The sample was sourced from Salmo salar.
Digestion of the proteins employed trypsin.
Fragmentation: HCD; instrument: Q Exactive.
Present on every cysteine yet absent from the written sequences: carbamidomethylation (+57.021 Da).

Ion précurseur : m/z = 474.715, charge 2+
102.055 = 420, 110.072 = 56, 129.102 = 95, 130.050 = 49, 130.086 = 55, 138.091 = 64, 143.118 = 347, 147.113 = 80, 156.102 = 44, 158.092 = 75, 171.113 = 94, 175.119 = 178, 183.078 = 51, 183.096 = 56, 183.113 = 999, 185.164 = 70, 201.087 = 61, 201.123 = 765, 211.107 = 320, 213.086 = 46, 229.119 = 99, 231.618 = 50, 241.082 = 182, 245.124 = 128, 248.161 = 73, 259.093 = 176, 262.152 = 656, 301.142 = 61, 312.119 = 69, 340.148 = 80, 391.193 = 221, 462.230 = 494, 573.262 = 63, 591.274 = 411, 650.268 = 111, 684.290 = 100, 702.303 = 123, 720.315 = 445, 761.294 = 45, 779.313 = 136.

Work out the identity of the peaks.
175.119 is y1, 262.152 is y2, 391.193 is y3, 462.230 is y4, 231.618 is y4^2, 591.274 is y5, 720.315 is y6, 229.119 is b2, 158.092 is y1-NH3, 245.124 is y2-NH3, 573.262 is y5-H2O, 702.303 is y6-H2O, 211.107 is b2-H2O, 340.148 is b3-H2O, 102.055 is a1, 201.123 is a2, 183.078 is int EA-H2O, 201.087 is int EA, 241.082 is int EE-H2O, 259.093 is int EE

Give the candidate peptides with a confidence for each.
#1 EVEEAESR 99%

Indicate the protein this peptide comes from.
Biotinidase (LOC106570600, A0A1S3M651), residues 542 to 549; number of other genes with the same peptide: 1.

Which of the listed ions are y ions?
y1, y2, y3, y4, y5 and y6.

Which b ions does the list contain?
b2.